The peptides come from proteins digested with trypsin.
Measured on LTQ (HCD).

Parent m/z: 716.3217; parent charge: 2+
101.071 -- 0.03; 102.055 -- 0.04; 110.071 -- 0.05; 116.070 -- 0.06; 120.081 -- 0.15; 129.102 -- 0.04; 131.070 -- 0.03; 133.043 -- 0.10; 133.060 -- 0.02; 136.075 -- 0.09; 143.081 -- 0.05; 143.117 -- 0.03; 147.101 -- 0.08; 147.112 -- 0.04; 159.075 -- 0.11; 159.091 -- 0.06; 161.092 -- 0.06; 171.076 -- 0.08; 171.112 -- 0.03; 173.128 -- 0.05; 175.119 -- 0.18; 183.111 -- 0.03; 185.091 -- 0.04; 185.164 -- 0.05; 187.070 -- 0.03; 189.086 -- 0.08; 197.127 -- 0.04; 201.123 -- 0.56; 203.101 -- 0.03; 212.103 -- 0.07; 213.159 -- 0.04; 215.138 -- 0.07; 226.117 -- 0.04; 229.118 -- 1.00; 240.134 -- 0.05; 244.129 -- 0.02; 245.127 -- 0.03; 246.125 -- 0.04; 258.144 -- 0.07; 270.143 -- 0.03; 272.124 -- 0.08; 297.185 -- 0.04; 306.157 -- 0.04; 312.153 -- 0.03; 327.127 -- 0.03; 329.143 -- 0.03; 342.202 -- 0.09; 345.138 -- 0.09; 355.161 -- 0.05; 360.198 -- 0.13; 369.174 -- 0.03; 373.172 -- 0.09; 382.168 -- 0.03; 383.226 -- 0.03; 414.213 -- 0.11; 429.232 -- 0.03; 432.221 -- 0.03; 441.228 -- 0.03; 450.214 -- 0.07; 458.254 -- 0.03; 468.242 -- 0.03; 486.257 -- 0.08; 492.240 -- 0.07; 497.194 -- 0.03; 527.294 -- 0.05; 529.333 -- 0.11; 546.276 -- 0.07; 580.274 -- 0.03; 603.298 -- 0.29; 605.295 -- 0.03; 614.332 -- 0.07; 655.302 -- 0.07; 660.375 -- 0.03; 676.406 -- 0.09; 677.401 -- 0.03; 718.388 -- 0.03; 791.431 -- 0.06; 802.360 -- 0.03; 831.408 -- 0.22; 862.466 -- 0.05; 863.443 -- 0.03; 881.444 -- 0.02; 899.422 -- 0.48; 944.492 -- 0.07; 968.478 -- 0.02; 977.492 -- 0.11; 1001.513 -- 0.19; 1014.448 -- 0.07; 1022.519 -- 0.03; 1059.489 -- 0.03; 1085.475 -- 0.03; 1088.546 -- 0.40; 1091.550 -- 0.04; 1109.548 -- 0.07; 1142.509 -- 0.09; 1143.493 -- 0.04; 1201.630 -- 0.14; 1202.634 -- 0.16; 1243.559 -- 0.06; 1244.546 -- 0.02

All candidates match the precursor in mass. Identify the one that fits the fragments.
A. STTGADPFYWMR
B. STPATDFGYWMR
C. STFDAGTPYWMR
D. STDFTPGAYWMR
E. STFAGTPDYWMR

Option A. For the b and y ions, the match counts are 12 for A, 6 for B, 6 for C, 6 for D and 6 for E.

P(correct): 99%
Ions assigned: 899.422 is y6, 175.119 is y1, 120.081 is imm F, 345.138 is internal TGAD, 1142.509 is y9, 136.075 is imm Y, 272.124 is b3-H2O, 171.076 is b2-H2O, 189.086 is b2, 1014.448 is y7, 655.302 is y4, 492.240 is y3, 450.214 is y6^2, 1243.559 is y10, 161.092 is a2, 159.091 is imm W, 306.157 is y2, 802.360 is y5, 1085.475 is y8, 329.143 is b4-H2O